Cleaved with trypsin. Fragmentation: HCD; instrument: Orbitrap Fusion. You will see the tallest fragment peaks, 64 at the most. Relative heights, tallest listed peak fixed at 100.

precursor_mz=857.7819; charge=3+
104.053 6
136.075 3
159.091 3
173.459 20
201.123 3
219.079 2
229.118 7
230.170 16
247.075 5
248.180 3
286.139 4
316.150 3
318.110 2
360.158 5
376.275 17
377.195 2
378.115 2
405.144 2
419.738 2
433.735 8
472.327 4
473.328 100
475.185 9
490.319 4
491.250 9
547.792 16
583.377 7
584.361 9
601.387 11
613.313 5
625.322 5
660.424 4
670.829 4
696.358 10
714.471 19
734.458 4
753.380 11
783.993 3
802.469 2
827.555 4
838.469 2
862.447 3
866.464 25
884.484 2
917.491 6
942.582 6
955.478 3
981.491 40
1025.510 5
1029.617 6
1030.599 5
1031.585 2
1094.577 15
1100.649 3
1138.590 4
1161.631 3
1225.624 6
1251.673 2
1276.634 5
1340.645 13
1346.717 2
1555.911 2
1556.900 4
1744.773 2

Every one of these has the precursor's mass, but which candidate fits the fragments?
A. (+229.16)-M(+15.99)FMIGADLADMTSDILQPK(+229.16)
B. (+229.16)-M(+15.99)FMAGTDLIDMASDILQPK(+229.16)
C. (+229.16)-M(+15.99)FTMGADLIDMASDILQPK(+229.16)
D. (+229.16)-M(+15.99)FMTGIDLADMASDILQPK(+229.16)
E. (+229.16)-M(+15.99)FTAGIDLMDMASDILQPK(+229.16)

E, namely (+229.16)-M(+15.99)FTAGIDLMDMASDILQPK(+229.16). Matches among the b and y ions: 8 for A, 12 for B, 13 for C, 12 for D and 18 for E.

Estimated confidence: secure, 99%
Fragment assignments:
ion	m/z
y1	376.275
y2	473.328
y3	601.387
y4	714.471
y5	827.555
y6	942.582
y7	1029.617
y8	1100.649
y10	1346.717
b3	625.322
b4	696.358
b5	753.380
b6	866.464
b7	981.491
b8	1094.577
b9	1225.624
b10	1340.645
b14	1744.773
y3-H2O	583.377
y3-NH3	584.361
b6-CH4SO	802.469
b7-CH4SO	917.491
a6	838.469
internal ID-CO	201.123
internal MD-CO	219.079
internal ID	229.118
internal MD	247.075
internal GID	286.139
internal SDI	316.150
internal DMA	318.110
internal DLM	360.158
internal MDM	378.115
internal DMAS	405.144
internal DLMD	475.185
imm(M)	104.053
intact tag	230.170